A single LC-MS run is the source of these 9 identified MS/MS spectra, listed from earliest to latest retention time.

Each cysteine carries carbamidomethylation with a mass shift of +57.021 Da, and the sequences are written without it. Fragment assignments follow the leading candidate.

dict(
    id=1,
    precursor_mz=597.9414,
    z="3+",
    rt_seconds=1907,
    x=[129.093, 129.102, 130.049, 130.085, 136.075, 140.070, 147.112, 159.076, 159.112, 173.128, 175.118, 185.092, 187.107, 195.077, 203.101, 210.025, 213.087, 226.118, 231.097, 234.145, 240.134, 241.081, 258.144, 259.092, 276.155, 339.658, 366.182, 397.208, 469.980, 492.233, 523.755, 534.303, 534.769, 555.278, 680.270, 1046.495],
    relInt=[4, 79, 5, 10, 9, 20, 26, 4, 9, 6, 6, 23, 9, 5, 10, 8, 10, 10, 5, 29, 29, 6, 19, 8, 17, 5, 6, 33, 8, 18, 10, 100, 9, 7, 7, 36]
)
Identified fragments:
  129.102 y1-H2O
  1046.495 y9
  147.112 y1
  258.144 y2-H2O
  492.233 y4
  276.155 y2
  213.087 b2-H2O
  203.101 y3(2+)
  523.755 y9(2+)
  130.085 y1-NH3
  555.278 internal-PAEEK
  366.182 y6-H2O(2+)
  231.097 b2
Top hit: ETEEEKPAEEKSEEK (very likely)
Chemical formula: C73H118N18O34 | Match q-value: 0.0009

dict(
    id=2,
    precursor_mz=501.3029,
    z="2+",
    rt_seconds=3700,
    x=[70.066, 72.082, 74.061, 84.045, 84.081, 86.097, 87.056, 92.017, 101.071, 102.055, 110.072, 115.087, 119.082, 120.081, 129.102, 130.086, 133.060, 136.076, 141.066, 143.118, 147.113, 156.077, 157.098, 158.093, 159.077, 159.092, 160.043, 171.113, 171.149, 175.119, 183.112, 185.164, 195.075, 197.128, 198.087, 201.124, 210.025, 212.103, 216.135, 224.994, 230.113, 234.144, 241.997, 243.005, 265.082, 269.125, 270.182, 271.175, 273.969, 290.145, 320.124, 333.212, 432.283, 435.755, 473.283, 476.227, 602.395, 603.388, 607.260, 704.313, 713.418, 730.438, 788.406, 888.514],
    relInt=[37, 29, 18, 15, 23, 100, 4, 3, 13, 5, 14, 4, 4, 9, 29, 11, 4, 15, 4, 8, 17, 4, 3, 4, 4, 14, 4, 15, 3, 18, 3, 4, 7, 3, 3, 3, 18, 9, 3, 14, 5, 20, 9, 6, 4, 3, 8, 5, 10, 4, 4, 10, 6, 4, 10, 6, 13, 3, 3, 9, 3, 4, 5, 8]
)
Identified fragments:
  86.097 imm(L/I)
  72.082 imm(V)
  129.102 y1-H2O
  84.081 imm(K-NH3)
  234.144 y2
  74.061 imm(T)
  147.113 y1
  171.113 b2
  84.045 imm(Q-NH3)
  101.071 imm(Q)
  602.395 y6
  130.086 y1-NH3
  333.212 y3
  888.514 y9
  270.182 internal-GLV
  143.118 a2
  432.283 y4
  730.438 y7
  435.755 y9-H2O(2+)
  216.135 y2-H2O
  713.418 y7-NH3
Top hit: LGTQGLVVSK (near certain)
Chemical formula: C44H80N12O14 | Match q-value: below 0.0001

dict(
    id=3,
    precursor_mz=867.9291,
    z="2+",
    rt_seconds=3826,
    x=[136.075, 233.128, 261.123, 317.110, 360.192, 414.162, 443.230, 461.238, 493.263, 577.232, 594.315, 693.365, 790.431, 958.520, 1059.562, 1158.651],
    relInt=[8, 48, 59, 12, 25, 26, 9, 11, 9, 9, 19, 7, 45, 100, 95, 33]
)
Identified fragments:
  958.520 y10
  1059.562 y11
  261.123 internal-PY
  233.128 internal-PY-CO
  790.431 y8
  1158.651 y12
  414.162 b4
  360.192 internal-PYV
  594.315 y6
  317.110 b3
  461.238 internal-PYVT
  577.232 b5
  493.263 y5
  136.075 imm(Y)
  693.365 y7
Top hit: DSNPYVTPAPVTASSTK (near certain)
Chemical formula: C75H119N19O28 | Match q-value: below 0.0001

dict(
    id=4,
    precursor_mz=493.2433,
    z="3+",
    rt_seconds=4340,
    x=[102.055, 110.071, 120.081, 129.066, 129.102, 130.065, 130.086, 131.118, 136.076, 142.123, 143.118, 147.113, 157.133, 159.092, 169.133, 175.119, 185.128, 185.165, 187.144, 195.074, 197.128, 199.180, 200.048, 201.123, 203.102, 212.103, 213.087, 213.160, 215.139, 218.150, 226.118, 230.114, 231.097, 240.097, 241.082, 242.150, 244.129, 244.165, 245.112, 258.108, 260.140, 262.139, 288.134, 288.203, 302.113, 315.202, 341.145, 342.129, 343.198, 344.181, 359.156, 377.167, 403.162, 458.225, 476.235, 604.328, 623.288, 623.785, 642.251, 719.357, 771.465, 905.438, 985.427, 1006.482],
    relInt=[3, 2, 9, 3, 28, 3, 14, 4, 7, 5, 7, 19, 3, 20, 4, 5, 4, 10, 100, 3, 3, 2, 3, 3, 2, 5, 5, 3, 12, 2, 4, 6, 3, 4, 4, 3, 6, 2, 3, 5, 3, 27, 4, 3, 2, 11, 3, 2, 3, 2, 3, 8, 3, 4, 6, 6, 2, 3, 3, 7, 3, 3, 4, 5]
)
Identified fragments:
  187.144 a2
  129.102 y1-H2O
  262.139 y2
  159.092 imm(W)
  147.113 y1
  130.086 y1-NH3
  215.139 b2
  315.202 a3
  377.167 y3
  719.357 y6
  476.235 y4
  244.129 y2-H2O
  604.328 y5
  230.114 internal-QE-CO
  258.108 internal-QE
  1006.482 y8
  213.087 internal-ET-H2O
  458.225 y4-H2O
  240.097 internal-QE-H2O
  288.134 internal-TW
  623.785 y10-NH3(2+)
  905.438 y7
  197.128 b2-H2O
  242.150 internal-LQ
  403.162 internal-TWD
  102.055 imm(E)
  359.156 y3-H2O
  343.198 b3
  260.140 internal-TW-CO
  245.112 y2-NH3
  231.097 internal-ET
  203.102 internal-ET-CO
  302.113 internal-WD
  623.288 y10-H2O(2+)
Top hit: TLQETWDKVDDK (near certain)
Chemical formula: C64H100N16O24 | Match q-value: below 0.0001

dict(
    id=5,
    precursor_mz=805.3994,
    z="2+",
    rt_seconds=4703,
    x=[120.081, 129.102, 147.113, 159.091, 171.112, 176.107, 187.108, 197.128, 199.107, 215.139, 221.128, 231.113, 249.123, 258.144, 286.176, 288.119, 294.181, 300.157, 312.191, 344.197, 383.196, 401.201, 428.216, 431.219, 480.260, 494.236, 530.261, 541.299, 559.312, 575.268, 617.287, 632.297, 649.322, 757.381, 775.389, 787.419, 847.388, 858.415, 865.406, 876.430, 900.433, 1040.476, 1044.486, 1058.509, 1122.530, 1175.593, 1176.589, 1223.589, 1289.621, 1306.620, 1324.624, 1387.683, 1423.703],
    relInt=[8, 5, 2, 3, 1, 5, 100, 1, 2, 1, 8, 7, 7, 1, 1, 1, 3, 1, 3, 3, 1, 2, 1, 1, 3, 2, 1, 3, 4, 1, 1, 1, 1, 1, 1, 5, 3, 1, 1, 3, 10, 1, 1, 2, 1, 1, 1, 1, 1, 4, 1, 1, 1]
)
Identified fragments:
  187.108 y2
  221.128 a2
  120.081 imm(F)
  231.113 b2-H2O
  249.123 b2
  1306.620 b12-H2O
  847.388 b8-H2O
  344.197 b3-H2O
  401.201 internal-TLGE
  530.261 b5-H2O
  649.322 b6
  258.144 internal-EK
  1223.589 b11
  171.112 internal-LG
  1324.624 b12
  300.157 internal-LGE
  1122.530 b10
  1423.703 b13
  865.406 b8
  286.176 y3
  288.119 internal-GET
  197.128 internal-VP
  215.139 internal-TL
Top hit: FTLGETSEKETTVPA (near certain)
Chemical formula: C70H112N16O27 | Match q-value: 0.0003

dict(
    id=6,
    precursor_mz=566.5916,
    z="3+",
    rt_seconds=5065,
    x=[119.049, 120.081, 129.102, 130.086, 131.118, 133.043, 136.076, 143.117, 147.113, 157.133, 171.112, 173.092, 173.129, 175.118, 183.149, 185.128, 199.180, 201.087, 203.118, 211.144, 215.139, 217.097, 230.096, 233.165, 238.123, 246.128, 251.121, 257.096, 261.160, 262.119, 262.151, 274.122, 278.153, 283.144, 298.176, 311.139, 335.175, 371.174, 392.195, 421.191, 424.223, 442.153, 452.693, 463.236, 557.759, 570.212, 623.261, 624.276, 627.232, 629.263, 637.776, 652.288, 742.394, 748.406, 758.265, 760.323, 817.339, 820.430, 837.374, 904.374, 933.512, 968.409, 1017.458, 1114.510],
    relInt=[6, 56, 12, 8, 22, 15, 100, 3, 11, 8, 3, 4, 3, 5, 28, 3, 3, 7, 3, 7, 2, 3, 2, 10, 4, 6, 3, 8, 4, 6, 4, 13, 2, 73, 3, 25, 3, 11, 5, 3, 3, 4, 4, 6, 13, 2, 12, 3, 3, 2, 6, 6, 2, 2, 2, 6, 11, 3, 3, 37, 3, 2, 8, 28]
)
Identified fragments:
  136.076 imm(Y)
  283.144 a2
  120.081 imm(F)
  904.374 y9
  183.149 internal-PI-CO
  1114.510 y11
  311.139 b2
  133.043 imm(C(cam))
  557.759 y11(2+)
  274.122 internal-LC
  129.102 y1-H2O
  623.261 y6
  371.174 internal-LCP
  817.339 y8
  147.113 y1
  233.165 internal-FL-CO
  1017.458 y10
  130.086 y1-NH3
  211.144 internal-PI
  246.128 internal-LC-CO
  760.323 y7
  463.236 y5
  637.776 y12(2+)
  652.288 internal-PISGHC
  392.195 y4
  452.693 y9(2+)
  261.160 internal-FL
  442.153 internal-SGHC
  424.223 b3
  298.176 internal-PIS
  335.175 y3
  421.191 internal-FLC
  278.153 y2
  629.263 y12-NH3(2+)
Top hit: YFLCPISGHCAGGMK (near certain)
Chemical formula: C74H112N20O20S3 | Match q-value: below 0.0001

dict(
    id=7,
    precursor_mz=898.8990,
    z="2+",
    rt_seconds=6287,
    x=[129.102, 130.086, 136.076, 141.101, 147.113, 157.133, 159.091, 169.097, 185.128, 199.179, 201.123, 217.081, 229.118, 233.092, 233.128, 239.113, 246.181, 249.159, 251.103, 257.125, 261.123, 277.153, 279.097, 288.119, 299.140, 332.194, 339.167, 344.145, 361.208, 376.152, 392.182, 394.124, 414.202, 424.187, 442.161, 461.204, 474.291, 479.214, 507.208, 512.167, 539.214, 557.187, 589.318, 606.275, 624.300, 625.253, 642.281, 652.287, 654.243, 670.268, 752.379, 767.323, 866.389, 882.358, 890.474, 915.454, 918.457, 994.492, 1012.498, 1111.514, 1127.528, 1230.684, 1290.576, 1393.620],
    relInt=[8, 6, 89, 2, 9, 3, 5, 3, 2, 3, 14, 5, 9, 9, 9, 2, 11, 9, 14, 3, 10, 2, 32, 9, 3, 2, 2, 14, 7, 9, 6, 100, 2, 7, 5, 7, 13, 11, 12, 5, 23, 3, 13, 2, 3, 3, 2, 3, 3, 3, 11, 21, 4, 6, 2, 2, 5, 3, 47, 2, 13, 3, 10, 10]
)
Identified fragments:
  394.124 b3
  136.076 imm(Y)
  1012.498 y8
  279.097 b2
  539.214 internal-YDPY
  767.323 internal-PYYDLD
  251.103 a2
  344.145 internal-DDL
  201.123 internal-DL-CO
  474.291 y4
  1127.528 y9
  589.318 y5
  507.208 b4
  479.214 a4
  246.181 y2
  752.379 y6
  261.123 internal-PY
  1290.576 y10
  147.113 y1
  249.159 internal-LY-CO
  233.128 internal-PY-CO
  229.118 internal-DL
  376.152 internal-YDP
  129.102 y1-H2O
  424.187 internal-PYY
  361.208 y3
  392.182 internal-DLY
  130.086 y1-NH3
  882.358 b7
  442.161 internal-YYD
  670.268 b5
  994.492 y8-H2O
  277.153 internal-LY
  642.281 a5
Top hit: YDDLYDPYYDLDVK (near certain)
Chemical formula: C84H113N15O29 | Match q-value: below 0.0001

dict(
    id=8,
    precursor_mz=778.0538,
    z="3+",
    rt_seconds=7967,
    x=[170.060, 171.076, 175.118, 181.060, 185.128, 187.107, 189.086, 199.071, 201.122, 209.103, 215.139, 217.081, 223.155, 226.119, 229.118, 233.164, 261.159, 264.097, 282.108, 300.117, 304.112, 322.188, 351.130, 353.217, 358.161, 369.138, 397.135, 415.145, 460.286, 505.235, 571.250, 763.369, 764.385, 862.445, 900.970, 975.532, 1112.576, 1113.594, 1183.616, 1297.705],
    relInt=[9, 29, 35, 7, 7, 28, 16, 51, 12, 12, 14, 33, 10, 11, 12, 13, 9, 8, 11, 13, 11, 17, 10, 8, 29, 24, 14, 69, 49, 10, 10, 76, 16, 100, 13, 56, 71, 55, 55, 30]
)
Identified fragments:
  862.445 y8
  763.369 y7
  1112.576 y10
  415.145 b4-H2O
  975.532 y9
  1183.616 y11
  199.071 b2-H2O
  460.286 y4
  175.118 y1
  217.081 b2
  358.161 internal-EDL
  322.188 internal-IAH
  189.086 a2
  215.139 internal-TL
  233.164 internal-LF-CO
  900.970 y16(2+)
  300.117 b3-H2O
  209.103 internal-AH
  229.118 internal-VE
  201.122 internal-VE-CO
  304.112 internal-STD
  261.159 internal-LF
  185.128 internal-IA
Top hit: ESTDVEDLFIAHIVGMDTLAR (very likely)
Chemical formula: C101H162N26O35S | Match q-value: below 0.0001

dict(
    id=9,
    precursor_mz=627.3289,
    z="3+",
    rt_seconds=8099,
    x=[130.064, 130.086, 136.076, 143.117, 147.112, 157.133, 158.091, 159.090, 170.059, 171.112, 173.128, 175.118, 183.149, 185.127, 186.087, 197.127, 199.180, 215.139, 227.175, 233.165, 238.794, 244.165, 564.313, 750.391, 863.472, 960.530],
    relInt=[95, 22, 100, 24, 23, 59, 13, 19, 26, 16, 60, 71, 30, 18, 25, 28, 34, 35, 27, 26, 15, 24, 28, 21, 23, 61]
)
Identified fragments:
  136.076 imm(Y)
  175.118 y1
  960.530 y7
  564.313 y4
  186.087 b2
  863.472 y6
  750.391 y5
  159.090 imm(W)
  158.091 a2
Top hit: NAANYTALTPLWFLER (very likely)
Chemical formula: C88H130N22O24 | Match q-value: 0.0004

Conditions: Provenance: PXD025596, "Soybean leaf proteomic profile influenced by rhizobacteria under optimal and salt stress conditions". Taxonomy: Glycine max. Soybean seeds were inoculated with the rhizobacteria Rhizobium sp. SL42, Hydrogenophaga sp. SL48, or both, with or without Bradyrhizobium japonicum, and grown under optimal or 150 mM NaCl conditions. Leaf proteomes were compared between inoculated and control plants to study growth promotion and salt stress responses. Conditions of this sample: material: leaf; setting: growth chamber, vermiculite; time: 28 days after planting. Proteolysis: trypsin. The instrument in this experiment was Q Exactive HF.